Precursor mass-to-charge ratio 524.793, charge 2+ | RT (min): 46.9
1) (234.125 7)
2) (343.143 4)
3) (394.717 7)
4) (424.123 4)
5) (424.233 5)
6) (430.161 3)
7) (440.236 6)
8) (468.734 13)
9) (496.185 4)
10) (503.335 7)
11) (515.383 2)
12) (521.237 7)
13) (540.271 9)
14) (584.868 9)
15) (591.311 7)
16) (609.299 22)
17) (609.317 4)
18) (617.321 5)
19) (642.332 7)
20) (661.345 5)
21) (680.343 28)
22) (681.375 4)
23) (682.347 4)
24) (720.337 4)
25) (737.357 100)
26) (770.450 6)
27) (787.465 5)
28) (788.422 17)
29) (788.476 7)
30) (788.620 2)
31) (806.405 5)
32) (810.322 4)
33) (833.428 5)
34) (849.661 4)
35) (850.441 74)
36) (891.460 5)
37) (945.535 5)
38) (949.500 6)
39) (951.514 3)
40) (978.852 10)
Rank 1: VVLGAADTFR
Match confidence: confident
Mods: none | Molecular formula: C47H77N13O14 | Calculated monoisotopic mass: 1047.5713 Da | Intensity explained: 48% | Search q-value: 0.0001 | From protein: Signal recognition particle receptor FtsY (ftsY, A0A1M6WQJ9) | Protein's organism: Flavobacterium johnsoniae | Precursor neutral mass: 1047.571 Da
Annotation: 737.357 y7, 850.441 y8, 609.299 y5, 521.237 y4-NH3, 720.337 y7-NH3

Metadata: The sample was prepared from Flavobacterium johnsoniae. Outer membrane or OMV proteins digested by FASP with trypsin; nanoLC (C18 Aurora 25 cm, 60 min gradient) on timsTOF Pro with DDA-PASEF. Experimental condition: medium: CYE medium. Digestion was done with trypsin. Acquisition instrument: timsTOF Pro.